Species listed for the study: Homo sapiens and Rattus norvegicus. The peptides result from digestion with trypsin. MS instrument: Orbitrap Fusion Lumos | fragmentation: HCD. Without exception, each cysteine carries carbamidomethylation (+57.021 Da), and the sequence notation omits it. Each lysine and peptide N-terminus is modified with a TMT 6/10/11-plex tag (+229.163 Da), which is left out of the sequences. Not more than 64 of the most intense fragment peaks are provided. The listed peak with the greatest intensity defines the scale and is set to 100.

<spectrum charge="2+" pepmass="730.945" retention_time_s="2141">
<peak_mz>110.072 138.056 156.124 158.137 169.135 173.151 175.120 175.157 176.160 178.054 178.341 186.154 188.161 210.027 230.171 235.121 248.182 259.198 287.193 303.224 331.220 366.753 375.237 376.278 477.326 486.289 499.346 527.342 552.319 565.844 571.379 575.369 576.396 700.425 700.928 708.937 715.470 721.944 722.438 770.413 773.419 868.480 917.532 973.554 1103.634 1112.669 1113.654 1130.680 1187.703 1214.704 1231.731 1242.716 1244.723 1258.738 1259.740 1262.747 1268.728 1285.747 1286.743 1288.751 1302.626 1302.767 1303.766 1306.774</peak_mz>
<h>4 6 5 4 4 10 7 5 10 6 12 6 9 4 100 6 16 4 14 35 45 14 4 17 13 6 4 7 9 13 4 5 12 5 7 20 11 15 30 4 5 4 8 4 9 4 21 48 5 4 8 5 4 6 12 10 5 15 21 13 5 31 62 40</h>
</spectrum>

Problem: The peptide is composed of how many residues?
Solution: 9 residues long.

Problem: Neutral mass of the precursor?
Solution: A neutral mass of 1459.875 Da follows from (m/z − 1.00728) × 2.

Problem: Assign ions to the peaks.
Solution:
y1 +K 376.278
y2 +T 477.326
y3 +V 576.396
y4(2+) +R 366.753
y8 1130.680
y8(2+) 565.844
b1 +T 331.220
b3 +PV 527.342
y4-NH3 715.470
y6-NH3 917.532
y8-H2O 1112.669
y8-NH3 1113.654
b6-NH3 868.480
a1 303.224
a3 499.346
parent-H2O(2+) 721.944
parent-NH3(2+) 722.438
intact tag 230.171

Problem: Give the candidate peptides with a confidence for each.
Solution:
- TPVSDRVTK - confident

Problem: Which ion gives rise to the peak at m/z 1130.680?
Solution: Peak at m/z 1130.680, assigned y8: the last 8 residues (PVSDRVTK), charge 1+.

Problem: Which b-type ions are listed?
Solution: b1 and b3.

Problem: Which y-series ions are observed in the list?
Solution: y1, y2, y3, y4 and y8.